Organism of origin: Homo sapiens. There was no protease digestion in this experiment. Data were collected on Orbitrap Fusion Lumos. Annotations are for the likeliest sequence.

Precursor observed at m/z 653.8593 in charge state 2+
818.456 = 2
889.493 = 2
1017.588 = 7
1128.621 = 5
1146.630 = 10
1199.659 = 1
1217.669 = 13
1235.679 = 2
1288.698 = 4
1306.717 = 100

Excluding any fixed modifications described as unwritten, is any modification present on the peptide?
No, none to report.

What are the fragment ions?
b6 (818.456) | b7 (889.493) | b8 (1017.588) | b9-H2O (1128.621) | b9 (1146.630) | b10-H2O (1199.659) | b10 (1217.669) | p (1306.717)

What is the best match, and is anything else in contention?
{"REKEFKAKEAA": 0.99}

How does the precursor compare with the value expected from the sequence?
The theoretical m/z is 653.8593, which gives an error of 0.0 ppm.

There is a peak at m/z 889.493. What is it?
Assignment for m/z 889.493: b7, i.e. the first 7 residues (REKEFKA), charge 1+.

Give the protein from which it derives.
V-type proton ATPase subunit G 1 (ATP6V1G1, O75348), residues 51 to 61.